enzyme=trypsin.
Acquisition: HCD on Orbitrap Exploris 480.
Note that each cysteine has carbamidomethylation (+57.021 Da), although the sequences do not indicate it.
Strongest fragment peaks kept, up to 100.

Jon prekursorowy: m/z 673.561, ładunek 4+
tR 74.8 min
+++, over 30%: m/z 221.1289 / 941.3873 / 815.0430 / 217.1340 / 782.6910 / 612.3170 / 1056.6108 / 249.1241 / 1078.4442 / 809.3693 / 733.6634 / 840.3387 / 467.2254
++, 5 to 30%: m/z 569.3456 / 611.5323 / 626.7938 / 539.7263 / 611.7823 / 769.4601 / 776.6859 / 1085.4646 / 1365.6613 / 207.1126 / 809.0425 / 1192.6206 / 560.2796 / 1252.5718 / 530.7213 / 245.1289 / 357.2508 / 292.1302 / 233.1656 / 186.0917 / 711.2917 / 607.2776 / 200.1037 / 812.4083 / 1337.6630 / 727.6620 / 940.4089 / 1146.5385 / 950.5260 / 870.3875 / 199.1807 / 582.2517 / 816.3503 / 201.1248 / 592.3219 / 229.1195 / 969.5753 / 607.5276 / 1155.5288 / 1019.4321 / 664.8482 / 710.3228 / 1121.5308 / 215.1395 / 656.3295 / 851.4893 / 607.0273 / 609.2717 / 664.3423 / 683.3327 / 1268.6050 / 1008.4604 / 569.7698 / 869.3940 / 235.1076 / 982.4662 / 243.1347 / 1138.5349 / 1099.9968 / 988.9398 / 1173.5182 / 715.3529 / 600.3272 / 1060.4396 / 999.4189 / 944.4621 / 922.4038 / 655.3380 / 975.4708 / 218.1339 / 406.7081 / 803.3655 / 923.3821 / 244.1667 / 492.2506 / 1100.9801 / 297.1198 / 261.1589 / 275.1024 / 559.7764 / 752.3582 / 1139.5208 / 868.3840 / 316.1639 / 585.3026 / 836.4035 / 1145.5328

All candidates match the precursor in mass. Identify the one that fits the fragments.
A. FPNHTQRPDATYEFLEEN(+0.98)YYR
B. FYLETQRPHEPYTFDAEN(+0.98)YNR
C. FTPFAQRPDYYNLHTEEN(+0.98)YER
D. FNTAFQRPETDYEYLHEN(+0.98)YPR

Answer: C (FTPFAQRPDYYNLHTEEN(+0.98)YER).

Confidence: 0.99
Annotated peaks: y3 = 467.2254 | y4 = 582.2517 | y5 = 711.2917 | y6 = 840.3387 | y7 = 941.3873 | y8 = 1078.4442 | y8(2+) = 539.7263 | y12(2+) = 816.3503 | y14(2+) = 922.4038 | y17(2+) = 1099.9968 | y17(3+) = 733.6634 | y18(2+) = 1173.5182 | y18(3+) = 782.6910 | y19(3+) = 815.0430 | y19(4+) = 611.5323 | b2 = 249.1241 | y7-H2O = 923.3821 | y8-H2O = 1060.4396 | y8-H2O(2+) = 530.7213 | a2 = 221.1289 | int(PFA) = 316.1639 | int(PFAQR) = 600.3272 | y19(4+)+i = 611.7823